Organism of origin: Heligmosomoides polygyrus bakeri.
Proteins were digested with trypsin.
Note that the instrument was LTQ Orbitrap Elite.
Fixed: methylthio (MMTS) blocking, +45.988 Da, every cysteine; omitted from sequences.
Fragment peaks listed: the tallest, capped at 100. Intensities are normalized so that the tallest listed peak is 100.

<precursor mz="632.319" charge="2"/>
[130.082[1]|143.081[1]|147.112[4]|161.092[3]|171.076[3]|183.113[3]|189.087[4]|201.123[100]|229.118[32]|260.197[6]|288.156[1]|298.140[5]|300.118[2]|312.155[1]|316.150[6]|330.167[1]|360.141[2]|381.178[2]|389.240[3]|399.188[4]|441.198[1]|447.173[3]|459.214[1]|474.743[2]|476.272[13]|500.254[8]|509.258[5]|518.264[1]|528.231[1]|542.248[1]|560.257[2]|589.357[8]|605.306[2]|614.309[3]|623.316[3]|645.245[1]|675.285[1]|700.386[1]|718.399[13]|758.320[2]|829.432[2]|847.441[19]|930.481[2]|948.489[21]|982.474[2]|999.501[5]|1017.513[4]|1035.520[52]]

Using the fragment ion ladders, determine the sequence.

Precursor m/z = 632.319, charge = 2+, neutral mass = 1262.623 Da.

y series | from C-terminus | start H2O + H+ (19.018):
y1 147.112: +128.094 = K
y2 260.197: +113.085 = L/I
y3 389.240: +129.043 = E
y4 476.272: +87.032 = S
y5 589.357: +113.085 = L/I
y6 718.399: +129.042 = E
y7 847.441: +129.042 = E
y8 948.489: +101.048 = T
y9 1035.520: +87.031 = S
Step from the last y ion to MH+: 228.11 = a mass that would fit D + L/I, or E + V, or M + P

From the N-terminus, the b series, with one proton (1.007) as its origin:
b2 229.118: +228.111 = a mass that would fit D + L/I, or E + V, or M + P
b3 316.150: +87.032 = S
b ion 675.285: +359.135 = an unassigned stretch

Partial sequence: [228.111 Da]STEELSELK. L is written for L/I.

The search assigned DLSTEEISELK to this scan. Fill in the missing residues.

228.111 = DL (calculated 228.111)
Calculated mass 1262.624 Da; observed 1262.623 Da.

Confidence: 0.99
Fragment annotation: 201.12 is a2, 1035.52 is y9, 229.12 is b2, 948.49 is y8, 847.44 is y7, 718.40 is y6, 476.27 is y4, 589.36 is y5, 260.20 is y2, 316.15 is b3, 509.26 is y9-H2O++, 298.14 is b3-H2O, 147.11 is y1, 189.09 is int. ST, 399.19 is b4-H2O, 1017.51 is y9-H2O, 447.17 is int. STEE, 389.24 is y3, 623.32 is parent-H2O++, 161.09 is int. ST-CO, 171.08 is int. ST-H2O, 829.43 is y7-H2O, 930.48 is y8-H2O, 360.14 is int. TEE, 474.74 is y8++, 518.26 is y9++, 330.17 is int. EIS, 700.39 is y6-H2O, 528.23 is b5-H2O, 312.16 is int. EIS-H2O, 675.29 is b6, 288.16 is a3